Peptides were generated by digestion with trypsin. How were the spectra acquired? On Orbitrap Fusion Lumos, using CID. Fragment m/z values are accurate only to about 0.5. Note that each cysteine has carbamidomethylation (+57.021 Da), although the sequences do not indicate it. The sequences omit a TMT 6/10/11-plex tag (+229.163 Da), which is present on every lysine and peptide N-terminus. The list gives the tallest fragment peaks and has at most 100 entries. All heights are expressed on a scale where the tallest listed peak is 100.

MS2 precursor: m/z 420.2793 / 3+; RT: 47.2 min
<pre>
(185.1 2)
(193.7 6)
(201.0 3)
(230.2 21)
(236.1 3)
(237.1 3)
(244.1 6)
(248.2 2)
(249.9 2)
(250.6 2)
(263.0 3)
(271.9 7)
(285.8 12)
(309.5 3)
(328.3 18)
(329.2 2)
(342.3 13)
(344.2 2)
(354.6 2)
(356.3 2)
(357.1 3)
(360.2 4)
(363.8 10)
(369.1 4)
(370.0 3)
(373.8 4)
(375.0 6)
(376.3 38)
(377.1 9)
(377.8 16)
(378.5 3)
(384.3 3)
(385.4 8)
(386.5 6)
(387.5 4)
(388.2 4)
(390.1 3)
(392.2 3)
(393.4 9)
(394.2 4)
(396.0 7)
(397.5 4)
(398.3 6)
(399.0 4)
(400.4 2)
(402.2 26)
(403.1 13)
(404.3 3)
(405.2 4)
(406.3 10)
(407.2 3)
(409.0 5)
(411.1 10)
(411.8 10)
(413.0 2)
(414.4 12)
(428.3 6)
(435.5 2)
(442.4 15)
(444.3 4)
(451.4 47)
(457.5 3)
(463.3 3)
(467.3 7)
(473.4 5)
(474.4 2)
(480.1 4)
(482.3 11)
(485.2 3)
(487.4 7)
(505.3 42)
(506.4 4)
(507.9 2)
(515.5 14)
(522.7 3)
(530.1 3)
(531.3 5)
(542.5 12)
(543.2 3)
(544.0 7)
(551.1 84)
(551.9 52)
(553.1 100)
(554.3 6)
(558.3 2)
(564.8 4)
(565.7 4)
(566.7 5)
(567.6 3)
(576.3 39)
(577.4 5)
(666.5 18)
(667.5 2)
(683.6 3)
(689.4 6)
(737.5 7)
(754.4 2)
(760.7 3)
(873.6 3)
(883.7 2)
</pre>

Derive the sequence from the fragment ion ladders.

In neutral form, the 3+ precursor at m/z 420.2793 has a mass of 1257.816 Da.

y ions, from the C-terminus, starting at water plus a proton (19.018):
y1 376.3: +357.3 = K(+229.16)
y2 505.3: +129.0 = E
y3 576.3: +71.0 = A
y4 689.4: +113.1 = L/I
y6 873.6: +184.2 = maybe A + L/I, or P + S; order not shown
Between the last y ion and the whole peptide (MH+): 385.2 = R with the terminal +229.16

For the b series, read from the N-terminus and start from a proton (1.007):
b(n) 683.6: +682.6 = a gap of unknown composition
b(n) 754.4: +70.8 = A
b(n) 883.7: +129.3 = E
End of the b ladder to MH+ - H2O: 357.1 = K(+229.16)

Result: R(184.2 Da)LAEK, incomplete where a mass is shown. L stands for leucine or isoleucine, which have the same mass.

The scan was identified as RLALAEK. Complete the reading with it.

- LA: calculated 184.121, observed 184.2
Peptide mass: 1257.817 Da (calculated).

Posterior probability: 99%
Identified fragments: 285.8 [b3^2], 342.3 [b4^2], 376.3 [y1], 377.1 [y1+i], 377.8 [b5^2], 414.4 [parent-H2O^3], 442.4 [b6^2], 482.3 [b2-NH3], 505.3 [y2], 506.4 [y2+i], 542.5 [a3], 576.3 [y3], 577.4 [y3+i], 683.6 [b4], 689.4 [y4], 754.4 [b5], 873.6 [y6], 883.7 [b6]